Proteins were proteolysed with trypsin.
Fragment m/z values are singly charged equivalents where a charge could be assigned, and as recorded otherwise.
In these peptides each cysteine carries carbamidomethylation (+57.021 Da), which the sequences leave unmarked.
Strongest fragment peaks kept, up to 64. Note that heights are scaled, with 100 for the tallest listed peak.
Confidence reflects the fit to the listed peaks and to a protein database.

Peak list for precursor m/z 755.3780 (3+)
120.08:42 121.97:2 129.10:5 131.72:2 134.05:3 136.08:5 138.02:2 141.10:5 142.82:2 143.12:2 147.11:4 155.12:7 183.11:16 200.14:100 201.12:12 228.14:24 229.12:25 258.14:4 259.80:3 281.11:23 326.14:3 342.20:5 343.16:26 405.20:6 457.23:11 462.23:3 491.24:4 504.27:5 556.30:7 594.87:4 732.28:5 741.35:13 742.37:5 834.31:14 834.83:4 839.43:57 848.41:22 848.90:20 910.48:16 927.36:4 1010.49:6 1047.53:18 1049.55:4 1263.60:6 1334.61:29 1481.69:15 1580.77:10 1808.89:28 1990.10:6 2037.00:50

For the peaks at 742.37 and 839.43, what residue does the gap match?
Here the gap is 97.06, a match for proline (P) with its residue mass of 97.05.

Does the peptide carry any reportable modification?
No, none to report.

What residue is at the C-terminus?
Lysine [K].

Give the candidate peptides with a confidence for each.
NIDIIDVFATDHAPHTVEEK
Assignment confidence: almost certain, 99%

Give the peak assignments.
{"120.08": "F immonium", "129.10": "y1-H2O", "147.11": "y1", "183.11": "internal TV-H2O", "200.14": "a2", "201.12": "internal TV", "228.14": "b2", "229.12": "internal ID", "258.14": "y2-H2O", "326.14": "b3-NH3", "342.20": "internal IDI", "343.16": "b3", "405.20": "y3", "457.23": "internal DIID", "504.27": "y4", "741.35": "y13++", "742.37": "y6", "839.43": "y7", "848.41": "y15++", "910.48": "y8", "1010.49": "y18-NH3++", "1047.53": "y9", "1263.60": "y11", "1334.61": "y12", "1481.69": "y13", "1580.77": "y14", "1808.89": "y16", "2037.00": "y18"}